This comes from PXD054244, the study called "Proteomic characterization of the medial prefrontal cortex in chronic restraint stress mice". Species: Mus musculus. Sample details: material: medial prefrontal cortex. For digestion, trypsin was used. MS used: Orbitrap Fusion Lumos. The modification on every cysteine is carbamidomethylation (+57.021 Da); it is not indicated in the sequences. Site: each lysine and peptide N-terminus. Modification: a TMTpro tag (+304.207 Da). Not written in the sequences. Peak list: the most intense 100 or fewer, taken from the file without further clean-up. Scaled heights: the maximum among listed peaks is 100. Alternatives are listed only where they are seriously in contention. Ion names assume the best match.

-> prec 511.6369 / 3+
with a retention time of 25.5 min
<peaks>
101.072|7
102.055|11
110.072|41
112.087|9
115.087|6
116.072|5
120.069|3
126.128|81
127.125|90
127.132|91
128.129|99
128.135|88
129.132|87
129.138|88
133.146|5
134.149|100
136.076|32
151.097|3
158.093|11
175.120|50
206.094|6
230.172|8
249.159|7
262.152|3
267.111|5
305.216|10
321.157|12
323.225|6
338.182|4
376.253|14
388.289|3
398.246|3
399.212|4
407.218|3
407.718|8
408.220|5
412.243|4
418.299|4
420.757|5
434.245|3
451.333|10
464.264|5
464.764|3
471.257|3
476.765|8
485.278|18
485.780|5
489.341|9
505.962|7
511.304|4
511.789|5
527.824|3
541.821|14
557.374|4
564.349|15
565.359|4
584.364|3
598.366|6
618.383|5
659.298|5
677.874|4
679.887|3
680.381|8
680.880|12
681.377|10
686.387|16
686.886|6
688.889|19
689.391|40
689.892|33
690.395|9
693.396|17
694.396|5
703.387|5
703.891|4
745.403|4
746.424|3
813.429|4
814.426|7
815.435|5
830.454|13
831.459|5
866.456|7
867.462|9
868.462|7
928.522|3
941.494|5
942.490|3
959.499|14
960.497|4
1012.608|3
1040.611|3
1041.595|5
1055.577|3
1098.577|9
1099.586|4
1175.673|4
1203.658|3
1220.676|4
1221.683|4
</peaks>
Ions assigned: 175.12 (y1 +R) | 338.18 (y2 +Y) | 564.35 (y4 +LL) | 693.40 (y5 +E) | 830.45 (y6 +H) | 959.50 (y7 +E) | 418.30 (b1 +I) | 420.76 (b4^2 +REH) | 485.28 (b5^2 +E) | 541.82 (b6^2 +L) | 598.37 (b7^2 +L) | 679.89 (b8^2 +Y) | 158.09 (y1-17) | 321.16 (y2-17) | 434.25 (y3-17) | 813.43 (y6-17) | 407.22 (y6-17^2) | 941.49 (y7-18) | 1098.58 (y8-17) | 557.37 (b2-17) | 412.24 (b4-17^2) | 476.77 (b5-17^2) | 505.96 (precursor-17^3) | 267.11 (int. EH) | 102.06 (E immonium) | 110.07 (H immonium) | 112.09 (R-17 immonium) | 136.08 (Y immonium) | 305.22 (cleaved tag) | 126.13 (reporter ion) | 127.13 (reporter ion) | 127.13 (reporter ion) | 128.13 (reporter ion) | 128.14 (reporter ion) | 129.13 (reporter ion) | 129.14 (reporter ion) | 133.15 (reporter ion) | 134.15 (reporter ion) | 485.78 (b5^2 13C) | 694.40 (y5 13C) | 831.46 (y6 13C) | 942.49 (y7-18 13C) | 960.50 (y7 13C) | 1099.59 (y8-17 13C)
Leading candidate: IREHELLYR (0.99)
Modified residues: only the fixed ones
Formula: C63[13C]7H114N18[15N]2O18
Calculated monoisotopic mass: 1531.8796 Da
Precursor error: +6.1 ppm
Explained intensity: 74%
Precursor neutral mass: 1531.889 Da
Residues whose order the peaks leave open: none